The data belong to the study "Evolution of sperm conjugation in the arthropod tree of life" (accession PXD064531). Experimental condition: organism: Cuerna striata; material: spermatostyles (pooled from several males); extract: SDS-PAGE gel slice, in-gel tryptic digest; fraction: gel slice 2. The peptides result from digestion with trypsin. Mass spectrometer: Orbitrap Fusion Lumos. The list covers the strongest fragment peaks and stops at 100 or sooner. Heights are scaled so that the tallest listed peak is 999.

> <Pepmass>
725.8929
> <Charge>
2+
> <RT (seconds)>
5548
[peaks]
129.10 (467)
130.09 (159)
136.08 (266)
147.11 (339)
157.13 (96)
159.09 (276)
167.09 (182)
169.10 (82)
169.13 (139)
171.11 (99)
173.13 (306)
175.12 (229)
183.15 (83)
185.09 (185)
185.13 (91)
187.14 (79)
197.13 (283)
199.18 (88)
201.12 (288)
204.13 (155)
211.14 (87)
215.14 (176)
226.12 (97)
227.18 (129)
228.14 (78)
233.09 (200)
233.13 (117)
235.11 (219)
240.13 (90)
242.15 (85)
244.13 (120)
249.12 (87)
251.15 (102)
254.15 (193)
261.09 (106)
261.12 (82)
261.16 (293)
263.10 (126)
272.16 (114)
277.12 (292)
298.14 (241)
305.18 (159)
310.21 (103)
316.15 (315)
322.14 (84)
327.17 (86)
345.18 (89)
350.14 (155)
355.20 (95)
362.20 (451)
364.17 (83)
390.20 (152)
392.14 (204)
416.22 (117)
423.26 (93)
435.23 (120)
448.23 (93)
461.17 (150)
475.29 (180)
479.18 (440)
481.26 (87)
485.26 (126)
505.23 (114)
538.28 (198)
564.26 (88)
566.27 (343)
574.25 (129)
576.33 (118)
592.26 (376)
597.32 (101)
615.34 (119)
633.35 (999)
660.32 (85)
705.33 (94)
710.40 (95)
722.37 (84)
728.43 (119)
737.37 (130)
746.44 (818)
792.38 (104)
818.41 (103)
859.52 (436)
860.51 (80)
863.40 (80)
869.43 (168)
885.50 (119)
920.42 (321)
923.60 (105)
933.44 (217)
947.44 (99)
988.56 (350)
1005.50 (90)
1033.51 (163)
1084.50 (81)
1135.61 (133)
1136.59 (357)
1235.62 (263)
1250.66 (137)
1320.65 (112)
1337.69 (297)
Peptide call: ISDFEIIGTITNK
P(correct): 0.99
Modified residues: none | Elemental formula: C65H107N15O22 | Precursor error: -0.2 ppm | Bonds covered: 12 of 12 | Protein match: Uncharacterized protein (g.37955, A0A1B6GYM4) | Location: 237-249 | Observed mass: 1449.771 Da | Order not shown by the fragments: none
Labelled peaks:
* 130.09 = y1-17
* 147.11 = y1
* 173.13 = a2
* 201.12 = b2
* 244.13 = y2-17
* 254.15 = int. IGT-18
* 261.16 = y2
* 272.16 = int. IGT
* 298.14 = b3-18
* 316.15 = b3
* 345.18 = y3-17
* 350.14 = int. SDF
* 362.20 = y3
* 392.14 = int. DFE
* 475.29 = y4
* 479.18 = int. SDFE
* 505.23 = int. DFEI
* 564.26 = a5
* 574.25 = b5-18
* 576.33 = y5
* 592.26 = b5
* 615.34 = y6-18
* 633.35 = y6
* 728.43 = y7-18
* 746.44 = y7
* 859.52 = y8
* 988.56 = y9
* 1250.66 = y11
* 1320.65 = y12-17
* 1337.69 = y12